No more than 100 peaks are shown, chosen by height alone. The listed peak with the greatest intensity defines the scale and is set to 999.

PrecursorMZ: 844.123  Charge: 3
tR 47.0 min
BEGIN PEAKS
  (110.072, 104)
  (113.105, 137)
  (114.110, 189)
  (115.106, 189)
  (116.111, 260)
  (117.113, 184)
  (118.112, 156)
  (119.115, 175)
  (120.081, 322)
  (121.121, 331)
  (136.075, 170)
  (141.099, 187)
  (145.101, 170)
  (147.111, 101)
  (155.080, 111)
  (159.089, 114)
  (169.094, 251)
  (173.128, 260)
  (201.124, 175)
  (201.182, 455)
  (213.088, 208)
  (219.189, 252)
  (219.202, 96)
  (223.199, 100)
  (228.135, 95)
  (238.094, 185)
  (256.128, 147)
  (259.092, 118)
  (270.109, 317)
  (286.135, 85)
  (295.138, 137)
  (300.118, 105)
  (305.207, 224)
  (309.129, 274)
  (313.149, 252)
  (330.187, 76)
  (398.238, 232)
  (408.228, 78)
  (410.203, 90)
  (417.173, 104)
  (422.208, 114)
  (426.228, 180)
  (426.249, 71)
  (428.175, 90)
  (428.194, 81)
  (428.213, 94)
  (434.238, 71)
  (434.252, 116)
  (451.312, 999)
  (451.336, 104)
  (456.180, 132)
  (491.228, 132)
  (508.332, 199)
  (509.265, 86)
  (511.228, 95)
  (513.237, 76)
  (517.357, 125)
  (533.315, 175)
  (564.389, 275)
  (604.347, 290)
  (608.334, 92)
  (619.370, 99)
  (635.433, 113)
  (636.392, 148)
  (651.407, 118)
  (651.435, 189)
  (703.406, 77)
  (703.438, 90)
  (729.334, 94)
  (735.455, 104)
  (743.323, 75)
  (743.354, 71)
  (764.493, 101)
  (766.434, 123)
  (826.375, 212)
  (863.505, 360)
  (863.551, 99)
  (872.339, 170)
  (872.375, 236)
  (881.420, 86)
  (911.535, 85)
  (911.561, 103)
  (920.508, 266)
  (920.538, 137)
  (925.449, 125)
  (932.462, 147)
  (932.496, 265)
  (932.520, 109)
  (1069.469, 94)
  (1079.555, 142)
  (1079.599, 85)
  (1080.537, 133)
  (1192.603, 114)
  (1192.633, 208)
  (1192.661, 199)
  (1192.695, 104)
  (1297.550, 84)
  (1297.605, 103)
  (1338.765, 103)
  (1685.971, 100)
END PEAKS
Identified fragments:
- 451.312: y1 +K(itraq8)
- 635.433: y3 +AI
- 764.493: y4 +E
- 911.561: y5 +F
- 1338.765: y10
- 434.252: b1 +(itraq8)-E
- 533.315: b2 +V
- 703.438: b4 +AV
- 932.496: b6 +ND
- 1079.555: b7 +F
- 1192.661: b8 +L
- 113.105: tag reporter
- 114.110: tag reporter
- 115.106: tag reporter
- 116.111: tag reporter
- 117.113: tag reporter
- 118.112: tag reporter
- 119.115: tag reporter
- 121.121: tag reporter
Interpretation: (itraq8)-EVAVNDFLPASTAFEAIK(itraq8) (probable, 90%)
Matched intensity: 25% | Bond coverage: 10 of 17 | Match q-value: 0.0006 | Organism: Arachis hypogaea

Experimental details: Source organism: Arachis hypogaea. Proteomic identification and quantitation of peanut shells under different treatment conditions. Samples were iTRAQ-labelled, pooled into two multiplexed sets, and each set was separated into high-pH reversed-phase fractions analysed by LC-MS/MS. Recorded for this sample: run type: fraction series; material: shell; extract: high-pH reversed-phase peptide fraction; itraq channels: mixed treatment conditions. The protease used was trypsin. Spectra were acquired on TripleTOF 5600.